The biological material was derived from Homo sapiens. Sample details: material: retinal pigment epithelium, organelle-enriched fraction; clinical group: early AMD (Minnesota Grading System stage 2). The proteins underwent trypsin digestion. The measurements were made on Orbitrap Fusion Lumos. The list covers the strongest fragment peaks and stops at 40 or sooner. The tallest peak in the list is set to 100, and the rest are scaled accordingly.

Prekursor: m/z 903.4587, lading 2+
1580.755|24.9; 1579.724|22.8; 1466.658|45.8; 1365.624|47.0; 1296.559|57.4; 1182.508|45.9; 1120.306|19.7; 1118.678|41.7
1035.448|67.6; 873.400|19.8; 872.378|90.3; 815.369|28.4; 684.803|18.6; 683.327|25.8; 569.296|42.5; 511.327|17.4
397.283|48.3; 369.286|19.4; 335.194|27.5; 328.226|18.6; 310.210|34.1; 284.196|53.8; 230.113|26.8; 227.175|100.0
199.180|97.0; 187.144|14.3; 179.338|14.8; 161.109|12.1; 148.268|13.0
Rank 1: ILLGLNFYGMDYATSK
Assignment confidence: firm
Other candidates: none close
Modifications: none
Precursor mass error: -2.3 ppm
Cleavages seen: 10 of 15
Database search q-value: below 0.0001
Protein match: Chitinase domain-containing protein 1 (CHID1, Q9BWS9)
Taxon: Homo sapiens
Precursor neutral mass: 1804.903 Da
Fragment matches: b2 at 227.175, a2 at 199.180, y8 at 872.378, y9 at 1035.448, y11 at 1296.559, internal LLG at 284.196, b4 at 397.283, y10 at 1182.508, y13 at 1466.658, y5 at 569.296, y7 at 815.369, y3 at 335.194, y14 at 1579.724, a4 at 369.286